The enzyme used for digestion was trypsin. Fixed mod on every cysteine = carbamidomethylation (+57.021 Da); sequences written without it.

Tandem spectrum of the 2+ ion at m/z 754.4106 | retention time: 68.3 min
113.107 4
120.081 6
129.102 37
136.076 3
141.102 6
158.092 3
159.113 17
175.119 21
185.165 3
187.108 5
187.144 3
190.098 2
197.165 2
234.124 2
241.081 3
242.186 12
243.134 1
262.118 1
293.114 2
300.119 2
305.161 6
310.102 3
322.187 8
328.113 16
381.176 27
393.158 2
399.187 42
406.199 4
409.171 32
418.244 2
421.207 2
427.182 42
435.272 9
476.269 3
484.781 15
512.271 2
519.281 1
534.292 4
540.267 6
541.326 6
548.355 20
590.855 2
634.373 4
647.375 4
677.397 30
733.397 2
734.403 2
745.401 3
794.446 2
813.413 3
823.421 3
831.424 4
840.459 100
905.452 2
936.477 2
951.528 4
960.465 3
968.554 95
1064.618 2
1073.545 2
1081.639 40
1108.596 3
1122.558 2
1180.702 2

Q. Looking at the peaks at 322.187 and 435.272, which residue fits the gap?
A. Here the gap is 113.085, a match for leucine or isoleucine (L/I) with its residue mass of 113.084.

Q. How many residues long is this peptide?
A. 12 residues.

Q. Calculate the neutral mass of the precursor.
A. Result 1506.807 Da; calc: (m/z − 1.00728) × 2.

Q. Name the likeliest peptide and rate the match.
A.
* [-17.0265]-QESVIKYELLFR | very strong

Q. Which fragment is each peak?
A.
F immonium	120.081
Y immonium	136.076
y1-NH3	158.092
internal SV-CO	159.113
y1	175.119
internal SV	187.108
b2	241.081
internal IK	242.186
internal EL	243.134
internal YE	293.114
a3	300.119
y2-NH3	305.161
b3-H2O	310.102
y2	322.187
b3	328.113
a4	399.187
internal YEL	406.199
b4-H2O	409.171
y3-NH3	418.244
internal KYE	421.207
b4	427.182
y3	435.272
y7-NH3²⁺	476.269
y7²⁺	484.781
a5	512.271
internal YELL	519.281
internal IKYE	534.292
b5	540.267
y8²⁺	541.326
y4	548.355
y9²⁺	590.855
y10²⁺	634.373
y5	677.397
precursor-H2O²⁺	745.401
b7-H2O	813.413
b7	831.424
y6	840.459
y7-NH3	951.528
b8	960.465
y7	968.554
y8-NH3	1064.618
b9	1073.545
y8	1081.639
y9	1180.702

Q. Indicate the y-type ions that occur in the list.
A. y1, y2, y3, y4, y5, y6, y7, y8, y9 and y10.

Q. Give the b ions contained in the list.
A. b2, b3, b4, b5, b7, b8 and b9.

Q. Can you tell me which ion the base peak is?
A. The signal at m/z 840.459 corresponds to y6, namely the last 6 residues (YELLFR), charge 1+.

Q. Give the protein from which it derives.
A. Receptor-type tyrosine-protein phosphatase S (Ptprs, B0V2N1, Mus musculus), residues 537 to 548; the same sequence is also encoded elsewhere (other genes: 3).